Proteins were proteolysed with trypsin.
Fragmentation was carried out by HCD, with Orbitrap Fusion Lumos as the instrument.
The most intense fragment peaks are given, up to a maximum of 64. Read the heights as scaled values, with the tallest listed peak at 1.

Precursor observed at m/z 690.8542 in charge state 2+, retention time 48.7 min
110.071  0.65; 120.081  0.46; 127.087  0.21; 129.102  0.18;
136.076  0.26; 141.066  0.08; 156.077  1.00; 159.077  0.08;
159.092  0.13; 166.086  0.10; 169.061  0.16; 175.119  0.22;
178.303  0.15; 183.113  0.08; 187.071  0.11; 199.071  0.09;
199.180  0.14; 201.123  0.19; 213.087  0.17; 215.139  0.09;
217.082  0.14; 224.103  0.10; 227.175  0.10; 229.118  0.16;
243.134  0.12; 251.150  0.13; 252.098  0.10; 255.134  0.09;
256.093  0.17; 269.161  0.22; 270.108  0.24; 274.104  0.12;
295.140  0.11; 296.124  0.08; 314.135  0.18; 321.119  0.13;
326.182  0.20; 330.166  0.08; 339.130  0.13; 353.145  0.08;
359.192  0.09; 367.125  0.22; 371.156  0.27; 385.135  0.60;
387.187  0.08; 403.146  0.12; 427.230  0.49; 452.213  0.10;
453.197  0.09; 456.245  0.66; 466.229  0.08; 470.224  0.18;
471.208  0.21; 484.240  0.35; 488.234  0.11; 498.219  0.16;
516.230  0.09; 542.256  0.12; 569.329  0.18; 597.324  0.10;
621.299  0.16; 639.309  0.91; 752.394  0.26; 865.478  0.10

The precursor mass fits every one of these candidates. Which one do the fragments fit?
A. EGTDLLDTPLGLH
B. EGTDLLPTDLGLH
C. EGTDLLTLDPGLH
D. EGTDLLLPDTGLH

The answer is D. The b and y ion matches total 8 for A, 8 for B, 8 for C and 11 for D.

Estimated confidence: very strong, 99%
Peak assignments: 110.071 (immonium H), 156.077 (y1), 159.077 (a2), 169.061 (b2-H2O), 187.071 (b2), 199.071 (int. TD-H2O), 199.180 (int. LL-CO), 201.123 (int. DL-CO), 213.087 (int. PD), 217.082 (int. TD), 227.175 (int. LL), 229.118 (int. DL), 251.150 (y2-H2O), 256.093 (int. GTD-H2O), 269.161 (y2), 270.108 (b3-H2O), 274.104 (int. GTD), 296.124 (int. PDT-H2O), 314.135 (int. PDT), 326.182 (y3), 330.166 (int. TDL), 371.156 (int. PDTG), 385.135 (b4-H2O), 387.187 (int. GTDL), 403.146 (b4), 427.230 (y4), 484.240 (int. PDTGL), 488.234 (a5), 498.219 (b5-H2O), 516.230 (b5), 542.256 (y5), 621.299 (y6-H2O), 639.309 (y6), 752.394 (y7), 865.478 (y8)